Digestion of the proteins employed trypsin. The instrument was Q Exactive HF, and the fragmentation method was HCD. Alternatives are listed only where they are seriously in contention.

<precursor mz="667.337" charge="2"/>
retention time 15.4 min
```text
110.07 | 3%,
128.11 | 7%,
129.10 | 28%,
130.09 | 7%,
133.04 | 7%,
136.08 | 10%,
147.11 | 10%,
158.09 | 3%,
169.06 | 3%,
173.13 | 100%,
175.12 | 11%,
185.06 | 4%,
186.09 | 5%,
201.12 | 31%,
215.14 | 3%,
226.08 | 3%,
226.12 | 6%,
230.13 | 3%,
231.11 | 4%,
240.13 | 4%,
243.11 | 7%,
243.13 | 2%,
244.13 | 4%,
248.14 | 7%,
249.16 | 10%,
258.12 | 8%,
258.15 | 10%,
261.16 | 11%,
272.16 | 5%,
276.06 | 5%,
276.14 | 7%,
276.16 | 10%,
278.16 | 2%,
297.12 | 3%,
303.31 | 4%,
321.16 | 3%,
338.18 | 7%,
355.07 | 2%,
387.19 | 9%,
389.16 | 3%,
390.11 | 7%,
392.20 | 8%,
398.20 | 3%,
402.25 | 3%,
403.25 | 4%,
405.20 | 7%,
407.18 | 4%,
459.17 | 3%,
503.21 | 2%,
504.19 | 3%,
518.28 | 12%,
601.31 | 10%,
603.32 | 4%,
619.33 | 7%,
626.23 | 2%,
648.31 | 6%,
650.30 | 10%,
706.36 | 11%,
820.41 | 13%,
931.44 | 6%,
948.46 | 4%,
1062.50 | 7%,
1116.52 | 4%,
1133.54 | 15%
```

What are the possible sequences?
{"TVANQNSTLEEK": "near certain, 99%"}

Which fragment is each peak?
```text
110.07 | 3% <unassigned>,
128.11 | 7% <unassigned>,
129.10 | 28% <y1-H2O>,
130.09 | 7% <y1-NH3>,
133.04 | 7% <unassigned>,
136.08 | 10% <unassigned>,
147.11 | 10% <y1>,
158.09 | 3% <AN-CO internal>,
169.06 | 3% <unassigned>,
173.13 | 100% <a2>,
175.12 | 11% <unassigned>,
185.06 | 4% <unassigned>,
186.09 | 5% <AN internal>,
201.12 | 31% <b2>,
215.14 | 3% <TL internal>,
226.08 | 3% <unassigned>,
226.12 | 6% <unassigned>,
230.13 | 3% <unassigned>,
231.11 | 4% <unassigned>,
240.13 | 4% <unassigned>,
243.11 | 7% <NQ internal>,
243.13 | 2% <LE internal>,
244.13 | 4% <unassigned>,
248.14 | 7% <unassigned>,
249.16 | 10% <unassigned>,
258.12 | 8% <unassigned>,
258.15 | 10% <y2-H2O>,
261.16 | 11% <unassigned>,
272.16 | 5% <b3>,
276.06 | 5% <unassigned>,
276.14 | 7% <unassigned>,
276.16 | 10% <y2>,
278.16 | 2% <unassigned>,
297.12 | 3% <unassigned>,
303.31 | 4% <unassigned>,
321.16 | 3% <unassigned>,
338.18 | 7% <unassigned>,
355.07 | 2% <unassigned>,
387.19 | 9% <y3-H2O>,
389.16 | 3% <unassigned>,
390.11 | 7% <unassigned>,
392.20 | 8% <unassigned>,
398.20 | 3% <unassigned>,
402.25 | 3% <unassigned>,
403.25 | 4% <unassigned>,
405.20 | 7% <y3>,
407.18 | 4% <unassigned>,
459.17 | 3% <unassigned>,
503.21 | 2% <unassigned>,
504.19 | 3% <unassigned>,
518.28 | 12% <y4>,
601.31 | 10% <y5-H2O>,
603.32 | 4% <unassigned>,
619.33 | 7% <y5>,
626.23 | 2% <unassigned>,
648.31 | 6% <unassigned>,
650.30 | 10% <unassigned>,
706.36 | 11% <y6>,
820.41 | 13% <y7>,
931.44 | 6% <y8-NH3>,
948.46 | 4% <y8>,
1062.50 | 7% <y9>,
1116.52 | 4% <y10-NH3>,
1133.54 | 15% <y10>
```

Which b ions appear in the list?
b2 and b3.

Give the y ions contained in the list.
y1, y2, y3, y4, y5, y6, y7, y8, y9 and y10.